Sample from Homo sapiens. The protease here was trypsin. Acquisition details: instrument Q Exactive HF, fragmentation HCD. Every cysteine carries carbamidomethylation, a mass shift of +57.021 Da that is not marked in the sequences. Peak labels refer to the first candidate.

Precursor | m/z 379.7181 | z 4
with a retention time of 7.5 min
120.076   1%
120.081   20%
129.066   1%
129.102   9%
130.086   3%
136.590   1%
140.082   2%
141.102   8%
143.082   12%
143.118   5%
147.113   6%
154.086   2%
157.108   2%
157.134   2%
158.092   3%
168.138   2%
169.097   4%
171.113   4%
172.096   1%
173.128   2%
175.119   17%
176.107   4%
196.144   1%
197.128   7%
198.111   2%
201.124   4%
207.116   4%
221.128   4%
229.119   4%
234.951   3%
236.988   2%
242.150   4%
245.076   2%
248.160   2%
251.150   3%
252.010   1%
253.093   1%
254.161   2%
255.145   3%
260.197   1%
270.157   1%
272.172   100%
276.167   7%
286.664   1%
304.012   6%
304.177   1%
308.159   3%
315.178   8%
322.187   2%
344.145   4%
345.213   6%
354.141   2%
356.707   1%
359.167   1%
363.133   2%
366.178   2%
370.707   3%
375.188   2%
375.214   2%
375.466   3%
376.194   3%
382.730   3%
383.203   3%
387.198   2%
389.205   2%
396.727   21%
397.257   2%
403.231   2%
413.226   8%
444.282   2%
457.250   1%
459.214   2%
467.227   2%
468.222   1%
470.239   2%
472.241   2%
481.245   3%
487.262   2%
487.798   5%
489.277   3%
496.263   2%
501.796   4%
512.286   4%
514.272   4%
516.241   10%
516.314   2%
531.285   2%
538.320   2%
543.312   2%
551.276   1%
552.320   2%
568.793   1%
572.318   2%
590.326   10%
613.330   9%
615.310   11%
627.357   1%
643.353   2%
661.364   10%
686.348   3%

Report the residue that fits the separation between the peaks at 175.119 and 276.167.
The gap equals 101.048 and corresponds to threonine (T), which has a residue mass of 101.048.

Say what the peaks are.
m/z 175.119: y(1)
m/z 276.167: y(2)
m/z 413.226: y(3)
m/z 207.116: y(3)++
m/z 514.272: y(4)
m/z 172.096: y(4)+++
m/z 627.357: y(5)
m/z 489.277: y(9)++
m/z 254.161: b(2)
m/z 383.203: b(3)
m/z 270.157: b(4)++
m/z 396.727: b(7)++
m/z 501.796: b(9)++
m/z 552.320: b(10)++
m/z 157.108: y(1)-H2O
m/z 158.092: y(1)-NH3
m/z 198.111: y(3)-H2O++
m/z 496.263: y(4)-H2O
m/z 366.178: b(3)-NH3
m/z 543.312: b(10)-H2O++
m/z 375.214: precursor-H2O++++
m/z 375.466: precursor-H2O++++ 13C

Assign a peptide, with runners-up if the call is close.
RPERPVGPLTHTR
Probability: 99%